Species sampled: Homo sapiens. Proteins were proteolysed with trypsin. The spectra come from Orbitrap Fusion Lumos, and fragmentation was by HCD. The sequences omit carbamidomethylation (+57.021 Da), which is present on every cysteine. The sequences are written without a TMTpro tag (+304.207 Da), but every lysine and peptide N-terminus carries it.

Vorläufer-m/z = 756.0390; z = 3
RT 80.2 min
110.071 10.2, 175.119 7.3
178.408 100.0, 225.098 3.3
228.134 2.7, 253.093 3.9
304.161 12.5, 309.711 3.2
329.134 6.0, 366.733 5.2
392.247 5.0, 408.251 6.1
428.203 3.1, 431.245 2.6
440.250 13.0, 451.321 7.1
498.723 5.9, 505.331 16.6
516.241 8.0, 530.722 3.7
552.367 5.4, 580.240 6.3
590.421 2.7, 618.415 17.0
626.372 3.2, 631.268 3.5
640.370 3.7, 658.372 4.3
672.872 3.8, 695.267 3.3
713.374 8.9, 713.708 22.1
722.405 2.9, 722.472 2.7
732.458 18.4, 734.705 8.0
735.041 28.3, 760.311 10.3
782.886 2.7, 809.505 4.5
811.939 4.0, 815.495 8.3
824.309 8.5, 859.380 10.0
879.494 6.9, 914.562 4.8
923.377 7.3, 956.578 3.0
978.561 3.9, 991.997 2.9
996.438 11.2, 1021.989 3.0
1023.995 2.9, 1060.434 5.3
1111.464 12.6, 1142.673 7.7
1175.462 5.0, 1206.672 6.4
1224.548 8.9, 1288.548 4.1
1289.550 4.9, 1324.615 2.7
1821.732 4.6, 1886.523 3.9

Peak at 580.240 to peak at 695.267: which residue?
Delta = 115.027; match: aspartate (D) (residue mass 115.027).

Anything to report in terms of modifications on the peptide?
Yes, the following: oxidation on M5 and oxidation on M13.

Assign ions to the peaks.
y1 = 175.119, y2 = 304.161, y4 = 580.240, y5 = 695.267, y6 = 824.309, y7 = 923.377, y8 = 1060.434, y8²⁺ = 530.722, y9 = 1175.462, y10 = 1288.548, b1 = 392.247, b2 = 505.331, b3 = 618.415, b4 = 732.458, b5 = 879.494, b6 = 978.561, b8 = 1206.672, y4-CH4SO = 516.241, y5-CH4SO = 631.268, y6-CH4SO = 760.311, y7-CH4SO = 859.380, y8-CH4SO = 996.438, y8-CH4SO²⁺ = 498.723, y9-CH4SO = 1111.464, y10-CH4SO = 1224.548, b5-CH4SO = 815.495, b6-CH4SO = 914.562, b8-CH4SO = 1142.673, a3 = 590.421, precursor-CH4SO³⁺ = 734.705, Imm-H = 110.071, y10 13C = 1289.550

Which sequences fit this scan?
SLINM(+15.99)VLDHVEDM(+15.99)EER
P(correct): 99%
Runners-up: none